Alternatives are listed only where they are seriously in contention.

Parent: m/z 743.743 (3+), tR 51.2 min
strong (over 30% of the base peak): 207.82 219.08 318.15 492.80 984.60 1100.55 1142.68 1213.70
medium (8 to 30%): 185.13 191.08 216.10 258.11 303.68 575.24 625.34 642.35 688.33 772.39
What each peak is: 984.60 [y9], 492.80 [y9++], 1142.68 [y11], 1213.70 [y12], 219.08 [b2], 318.15 [b3], 575.24 [b6], 688.33 [b7], 191.08 [a2], 185.13 [internal-AI], 216.10 [internal-TN], 258.11 [internal-GEA]
Top hit: M(+15.99)AVGEAITNIASAPIASLDKLK (probable, 90%)
Modified residues: oxidation on M1
Calculated monoisotopic mass: 2228.2086 Da
Share of listed intensity explained: 68%
Stretches of unproven order: M1-A2, G4-A6, T8-I10, S12-A13, P14-K22

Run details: Sample origin: Burkholderia sp. H5.7(2011). Digestion enzyme: trypsin. Spectra from Q Exactive.